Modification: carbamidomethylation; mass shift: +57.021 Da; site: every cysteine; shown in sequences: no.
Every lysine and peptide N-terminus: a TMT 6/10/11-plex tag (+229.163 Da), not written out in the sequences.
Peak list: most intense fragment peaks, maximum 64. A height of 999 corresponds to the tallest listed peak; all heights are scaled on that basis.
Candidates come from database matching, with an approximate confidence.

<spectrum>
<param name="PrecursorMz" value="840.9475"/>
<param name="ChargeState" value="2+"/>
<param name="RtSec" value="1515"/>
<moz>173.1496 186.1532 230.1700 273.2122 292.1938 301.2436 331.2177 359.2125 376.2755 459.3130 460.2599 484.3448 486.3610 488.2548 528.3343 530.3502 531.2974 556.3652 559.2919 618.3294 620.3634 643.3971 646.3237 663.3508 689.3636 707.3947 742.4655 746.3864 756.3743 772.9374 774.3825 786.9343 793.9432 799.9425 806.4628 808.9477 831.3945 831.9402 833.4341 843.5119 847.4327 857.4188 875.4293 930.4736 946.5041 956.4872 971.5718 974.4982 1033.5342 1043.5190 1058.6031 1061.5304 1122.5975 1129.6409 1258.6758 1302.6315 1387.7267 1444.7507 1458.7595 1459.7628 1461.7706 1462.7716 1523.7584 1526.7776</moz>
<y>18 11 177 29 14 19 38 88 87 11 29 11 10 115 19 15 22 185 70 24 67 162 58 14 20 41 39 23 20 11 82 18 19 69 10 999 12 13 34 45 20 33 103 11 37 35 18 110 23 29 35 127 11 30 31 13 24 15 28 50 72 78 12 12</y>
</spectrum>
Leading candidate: EEASQTVSPM(ox)K
Confidence in the match: 99%
Could also be: nothing close
PTMs: oxidation on M10
Chemical formula: C65[13C]8H123N15[15N]2O25S
Monoisotopic mass: 1679.8806 Da
Share of listed intensity explained: 82%
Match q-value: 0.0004
Interpreted peaks:
| m/z | ion |
|---|---|
| 230.1700 | tag ion |
| 331.2177 | a1 |
| 359.2125 | b1 |
| 376.2755 | y1 |
| 459.3130 | y2-64 |
| 460.2599 | a2 |
| 488.2548 | b2 |
| 531.2974 | a3 |
| 556.3652 | y3-64 |
| 559.2919 | b3 |
| 618.3294 | a4 |
| 620.3634 | y3 |
| 643.3971 | y4-64 |
| 646.3237 | b4 |
| 707.3947 | y4 |
| 742.4655 | y5-64 |
| 746.3864 | a5 |
| 756.3743 | b5-18 |
| 774.3825 | b5 |
| 806.4628 | y5 |
| 808.9477 | p-64^2+ |
| 831.9402 | p-18^2+ |
| 843.5119 | y6-64 |
| 847.4327 | a6 |
| 857.4188 | b6-18 |
| 875.4293 | b6 |
| 946.5041 | a7 |
| 956.4872 | b7-18 |
| 971.5718 | y7-64 |
| 974.4982 | b7 |
| 1033.5342 | a8 |
| 1043.5190 | b8-18 |
| 1058.6031 | y8-64 |
| 1061.5304 | b8 |
| 1122.5975 | y8 |
| 1129.6409 | y9-64 |
| 1258.6758 | y10-64 |

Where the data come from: The sample under study is from Rattus norvegicus. Proteolysis: trypsin. The peptide ions were fragmented by HCD; the mass spectrometer was Q Exactive.